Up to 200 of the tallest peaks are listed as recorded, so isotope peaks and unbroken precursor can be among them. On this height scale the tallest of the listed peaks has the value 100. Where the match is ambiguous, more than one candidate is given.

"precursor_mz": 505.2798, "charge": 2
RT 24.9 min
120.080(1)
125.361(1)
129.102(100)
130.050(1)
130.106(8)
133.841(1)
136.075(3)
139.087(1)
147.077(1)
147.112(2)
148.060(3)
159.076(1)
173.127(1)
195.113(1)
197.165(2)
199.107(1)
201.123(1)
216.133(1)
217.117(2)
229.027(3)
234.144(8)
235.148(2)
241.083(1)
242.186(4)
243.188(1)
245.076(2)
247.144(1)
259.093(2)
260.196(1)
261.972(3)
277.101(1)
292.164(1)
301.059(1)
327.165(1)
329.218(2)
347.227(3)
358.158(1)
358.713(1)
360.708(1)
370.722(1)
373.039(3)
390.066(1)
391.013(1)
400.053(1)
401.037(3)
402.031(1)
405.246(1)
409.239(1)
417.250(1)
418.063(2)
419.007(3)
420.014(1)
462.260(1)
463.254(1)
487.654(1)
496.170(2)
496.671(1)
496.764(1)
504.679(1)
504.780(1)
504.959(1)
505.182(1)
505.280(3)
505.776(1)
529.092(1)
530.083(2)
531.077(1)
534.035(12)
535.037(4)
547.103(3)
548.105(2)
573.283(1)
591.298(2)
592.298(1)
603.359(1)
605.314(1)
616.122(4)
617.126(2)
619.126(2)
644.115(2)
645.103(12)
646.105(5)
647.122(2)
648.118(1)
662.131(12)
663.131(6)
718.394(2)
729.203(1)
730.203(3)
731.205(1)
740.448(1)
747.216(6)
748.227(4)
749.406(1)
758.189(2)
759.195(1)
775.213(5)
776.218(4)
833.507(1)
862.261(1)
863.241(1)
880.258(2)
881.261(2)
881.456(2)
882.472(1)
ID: KYIKSIEE
Conf.: 0.90
PTMs: none; Calculated mass: 1008.5492 Da; Mass error: -4.1 ppm; Matched intensity: 7%; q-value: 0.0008; From protein: Glycine cleavage system H protein, mitochondrial (GCSH, P23434); Species: Homo sapiens; Precursor neutral mass: 1008.545 Da
Peak labels:
* 136.075 = Imm-Y
* 505.280 = p++
* 148.060 = y1
* 881.456 = y7
* 718.394 = y6
* 259.093 = y2-H2O
* 605.314 = y5
* 496.764 = p-NH3++
* 130.050 = y1-H2O
* 405.246 = b3
* 277.101 = y2
* 292.164 = b2
* 358.713 = b6-NH3++

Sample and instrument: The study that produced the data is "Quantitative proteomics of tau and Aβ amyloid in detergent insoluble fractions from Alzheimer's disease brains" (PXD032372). The sample is from Homo sapiens. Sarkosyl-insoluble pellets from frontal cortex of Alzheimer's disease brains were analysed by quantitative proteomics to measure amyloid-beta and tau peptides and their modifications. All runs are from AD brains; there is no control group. Protease: Lys-N. The fragmentation method was HCD, and the measurements were made on Orbitrap Eclipse.